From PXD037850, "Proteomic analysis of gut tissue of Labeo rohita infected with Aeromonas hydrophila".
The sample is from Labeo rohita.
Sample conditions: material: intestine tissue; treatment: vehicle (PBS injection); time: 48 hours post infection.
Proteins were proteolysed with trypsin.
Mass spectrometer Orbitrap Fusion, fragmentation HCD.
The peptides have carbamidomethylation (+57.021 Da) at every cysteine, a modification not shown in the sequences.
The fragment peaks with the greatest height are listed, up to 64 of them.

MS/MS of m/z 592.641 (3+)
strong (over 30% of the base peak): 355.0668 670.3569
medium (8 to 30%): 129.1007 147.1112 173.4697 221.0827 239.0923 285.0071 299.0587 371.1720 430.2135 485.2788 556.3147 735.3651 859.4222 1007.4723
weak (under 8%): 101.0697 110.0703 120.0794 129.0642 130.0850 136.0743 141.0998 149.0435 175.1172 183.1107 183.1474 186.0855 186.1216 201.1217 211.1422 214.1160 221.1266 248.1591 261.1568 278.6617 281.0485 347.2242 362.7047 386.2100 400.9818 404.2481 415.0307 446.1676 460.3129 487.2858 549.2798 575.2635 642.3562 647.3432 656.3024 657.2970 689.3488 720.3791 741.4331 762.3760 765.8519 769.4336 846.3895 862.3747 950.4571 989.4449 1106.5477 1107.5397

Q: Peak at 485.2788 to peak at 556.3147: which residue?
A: The gap equals 71.0359 and corresponds to alanine (A), which has a residue mass of 71.0371.

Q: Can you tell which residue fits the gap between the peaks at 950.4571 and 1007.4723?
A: The interval measures 57.0152 and matches glycine (G), residue mass 57.0215.

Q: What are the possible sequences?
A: RAASVANVGSQCDLSLK, probability 0.99

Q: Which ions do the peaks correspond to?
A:
- 147.1112: y1
- 347.2242: y3
- 460.3129: y4
- 735.3651: y6
- 950.4571: y8
- 1007.4723: y9
- 1106.5477: y10
- 386.2100: b4
- 485.2788: b5
- 556.3147: b6
- 278.6617: b6²⁺
- 670.3569: b7
- 769.4336: b8
- 129.1007: y1-H2O
- 130.0850: y1-NH3
- 846.3895: y7-NH3
- 741.4331: a8
- 101.0697: Q immonium

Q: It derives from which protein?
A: Filamin-A-like isoform X2 (ROHU_022969, A0A498MUQ8), residues 1990 to 2006; it is shared, with other genes numbering 1.

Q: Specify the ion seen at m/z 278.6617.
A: m/z: 278.6617 | Ion: b6²⁺ | Description: the first 6 residues (RAASVA), charge 2+

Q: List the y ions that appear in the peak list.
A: y1, y3, y4, y6, y8, y9 and y10.